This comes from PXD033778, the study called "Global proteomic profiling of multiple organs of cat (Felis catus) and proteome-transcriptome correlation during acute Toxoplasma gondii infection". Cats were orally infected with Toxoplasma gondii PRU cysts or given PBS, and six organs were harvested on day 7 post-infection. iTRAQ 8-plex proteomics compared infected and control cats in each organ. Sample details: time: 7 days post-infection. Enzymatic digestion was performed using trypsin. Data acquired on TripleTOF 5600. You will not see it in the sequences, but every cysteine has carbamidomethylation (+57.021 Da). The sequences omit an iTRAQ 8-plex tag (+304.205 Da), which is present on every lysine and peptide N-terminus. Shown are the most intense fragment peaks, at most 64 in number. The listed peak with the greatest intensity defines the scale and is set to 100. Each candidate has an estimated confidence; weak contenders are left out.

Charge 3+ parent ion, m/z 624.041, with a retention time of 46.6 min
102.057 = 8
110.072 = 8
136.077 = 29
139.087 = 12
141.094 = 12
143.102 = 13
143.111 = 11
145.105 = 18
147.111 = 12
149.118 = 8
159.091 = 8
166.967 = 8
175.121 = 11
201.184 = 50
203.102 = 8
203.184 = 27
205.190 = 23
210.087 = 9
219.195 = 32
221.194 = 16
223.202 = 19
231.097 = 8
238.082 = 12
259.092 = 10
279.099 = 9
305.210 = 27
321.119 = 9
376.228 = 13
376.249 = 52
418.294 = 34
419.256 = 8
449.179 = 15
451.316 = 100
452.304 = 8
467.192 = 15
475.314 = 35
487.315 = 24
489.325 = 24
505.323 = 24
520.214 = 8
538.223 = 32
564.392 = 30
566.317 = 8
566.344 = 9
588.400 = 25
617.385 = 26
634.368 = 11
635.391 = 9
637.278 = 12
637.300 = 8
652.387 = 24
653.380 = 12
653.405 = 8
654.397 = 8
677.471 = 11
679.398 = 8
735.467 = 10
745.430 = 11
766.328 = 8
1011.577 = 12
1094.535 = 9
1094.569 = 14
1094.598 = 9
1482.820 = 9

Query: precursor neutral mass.
Applying (m/z − 1.00728) × 3 yields 1869.101 Da.

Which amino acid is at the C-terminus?
Lysine, i.e. K.

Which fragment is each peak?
{"Imm-Y": 136.077, "intact tag": 305.210, "b1": 376.249, "y1": 451.316, "b2": 489.325, "y2": 564.392, "b3": 617.385, "y3": 677.471, "b4": 745.430, "b7": 1094.569}

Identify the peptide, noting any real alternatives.
* ALQQAYDVLIK	almost certain, 99%

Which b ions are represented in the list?
b1, b2, b3, b4 and b7.

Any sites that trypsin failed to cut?
Missed cleavages: none.

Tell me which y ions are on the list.
y1, y2 and y3.

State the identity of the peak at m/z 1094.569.
The ion b7 gives the peak at m/z 1094.569; it corresponds to the first 7 residues (ALQQAYD), charge 1+.